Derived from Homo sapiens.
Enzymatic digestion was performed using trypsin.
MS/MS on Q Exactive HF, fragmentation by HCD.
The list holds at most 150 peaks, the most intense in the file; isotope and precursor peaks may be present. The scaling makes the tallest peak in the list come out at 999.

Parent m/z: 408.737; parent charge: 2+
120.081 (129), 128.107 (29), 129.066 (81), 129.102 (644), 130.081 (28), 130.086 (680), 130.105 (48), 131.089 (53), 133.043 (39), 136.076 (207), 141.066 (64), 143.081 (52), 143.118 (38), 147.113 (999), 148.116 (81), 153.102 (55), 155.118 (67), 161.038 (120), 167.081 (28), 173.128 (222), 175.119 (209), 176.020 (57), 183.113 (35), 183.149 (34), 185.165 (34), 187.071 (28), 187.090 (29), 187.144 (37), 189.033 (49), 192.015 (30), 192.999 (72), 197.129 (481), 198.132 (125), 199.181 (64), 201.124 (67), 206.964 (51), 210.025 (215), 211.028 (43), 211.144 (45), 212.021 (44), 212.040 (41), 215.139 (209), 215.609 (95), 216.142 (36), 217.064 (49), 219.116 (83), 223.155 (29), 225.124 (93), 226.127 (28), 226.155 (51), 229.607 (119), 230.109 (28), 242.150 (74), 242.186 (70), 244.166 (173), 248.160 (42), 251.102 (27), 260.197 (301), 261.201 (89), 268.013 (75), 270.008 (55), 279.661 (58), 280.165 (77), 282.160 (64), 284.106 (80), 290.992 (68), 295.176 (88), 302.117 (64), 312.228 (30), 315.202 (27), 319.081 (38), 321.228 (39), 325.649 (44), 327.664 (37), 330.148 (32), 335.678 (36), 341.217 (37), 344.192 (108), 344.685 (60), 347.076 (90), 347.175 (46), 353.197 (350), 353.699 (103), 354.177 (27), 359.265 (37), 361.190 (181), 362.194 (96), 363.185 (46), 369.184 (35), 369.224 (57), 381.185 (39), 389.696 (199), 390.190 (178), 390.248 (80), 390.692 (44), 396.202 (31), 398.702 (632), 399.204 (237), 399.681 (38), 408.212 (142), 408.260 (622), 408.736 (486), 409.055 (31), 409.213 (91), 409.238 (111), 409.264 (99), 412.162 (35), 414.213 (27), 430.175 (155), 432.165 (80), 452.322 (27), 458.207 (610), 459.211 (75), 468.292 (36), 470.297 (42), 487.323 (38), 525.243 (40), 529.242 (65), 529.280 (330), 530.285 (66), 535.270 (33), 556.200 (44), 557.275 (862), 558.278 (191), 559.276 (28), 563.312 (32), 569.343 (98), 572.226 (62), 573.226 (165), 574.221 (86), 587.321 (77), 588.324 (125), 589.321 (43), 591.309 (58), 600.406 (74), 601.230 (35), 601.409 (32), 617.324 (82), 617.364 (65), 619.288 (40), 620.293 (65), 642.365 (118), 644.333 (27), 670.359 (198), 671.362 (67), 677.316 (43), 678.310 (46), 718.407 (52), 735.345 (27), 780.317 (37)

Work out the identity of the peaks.
  129.102 y1-H2O
  130.086 y1-NH3
  130.105 y1-H2O isotope
  131.089 y1-NH3 isotope
  147.113 y1
  148.116 y1 isotope
  217.064 b2
  242.186 y2-H2O
  244.166 y4^2+
  260.197 y2
  261.201 y2 isotope
  330.148 b3
  341.217 int LQV
  359.265 y3
  408.736 parent^2+
  409.238 parent^2+ isotope
  458.207 b4
  459.211 b4 isotope
  470.297 y4-NH3
  487.323 y4
  529.280 a5
  530.285 a5 isotope
  557.275 b5
  558.278 b5 isotope
  600.406 y5
  601.409 y5 isotope
  642.365 a6
  670.359 b6
  671.362 b6 isotope

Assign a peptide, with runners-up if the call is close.
M[Oxidation]S[Dehydrated]LQVIK
Conf.: 90%